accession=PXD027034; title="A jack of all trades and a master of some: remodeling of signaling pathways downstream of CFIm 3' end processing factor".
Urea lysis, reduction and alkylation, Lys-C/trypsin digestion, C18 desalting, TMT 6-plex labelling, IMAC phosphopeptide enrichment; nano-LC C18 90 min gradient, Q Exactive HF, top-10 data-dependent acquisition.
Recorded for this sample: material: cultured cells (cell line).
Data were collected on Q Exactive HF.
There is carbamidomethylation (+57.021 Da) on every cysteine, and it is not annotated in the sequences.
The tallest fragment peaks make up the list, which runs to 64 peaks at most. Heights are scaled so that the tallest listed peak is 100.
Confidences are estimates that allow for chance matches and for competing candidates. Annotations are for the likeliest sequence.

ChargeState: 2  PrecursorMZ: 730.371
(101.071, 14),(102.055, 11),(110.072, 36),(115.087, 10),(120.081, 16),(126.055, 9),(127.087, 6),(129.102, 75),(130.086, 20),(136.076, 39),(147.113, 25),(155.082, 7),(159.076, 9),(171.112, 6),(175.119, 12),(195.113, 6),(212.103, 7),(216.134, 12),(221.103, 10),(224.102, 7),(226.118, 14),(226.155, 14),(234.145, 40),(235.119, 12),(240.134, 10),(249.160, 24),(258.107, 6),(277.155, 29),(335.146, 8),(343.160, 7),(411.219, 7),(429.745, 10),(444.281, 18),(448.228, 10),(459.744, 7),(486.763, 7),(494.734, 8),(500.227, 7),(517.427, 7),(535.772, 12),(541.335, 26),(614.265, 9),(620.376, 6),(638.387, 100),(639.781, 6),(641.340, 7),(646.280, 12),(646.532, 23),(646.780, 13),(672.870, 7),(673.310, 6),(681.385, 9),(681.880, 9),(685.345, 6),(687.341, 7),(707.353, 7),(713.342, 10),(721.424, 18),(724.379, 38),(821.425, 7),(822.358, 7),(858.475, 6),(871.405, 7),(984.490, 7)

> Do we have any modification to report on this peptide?
Yes, it bears phosphorylation on T6.

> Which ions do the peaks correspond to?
{"y1 +K": 147.113, "y2 +S": 234.145, "y4 +PL": 444.281, "y5 +P": 541.335, "y6 +P": 638.387, "b2 +LY": 277.155, "b5 +INH": 641.340, "b6 +T(+79.97)": 822.358, "y1-18": 129.102, "y1-17": 130.086, "y2-18": 216.134, "y6-18": 620.376, "y7-98": 721.424, "y8-98(2+)": 429.745, "y9-98(2+)": 486.763, "b6-98": 724.379, "b7-98": 821.425, "b7-98(2+)": 411.219, "b8-98(2+)": 459.744, "a2": 249.160, "precursor-98(2+)": 681.385, "internal PP": 195.113, "imm(H)": 110.072, "imm(Y)": 136.076, "precursor-98(2+) M+1": 681.880}

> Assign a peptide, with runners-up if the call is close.
LYINHT(+79.97)PPPLSK [confident, 99%]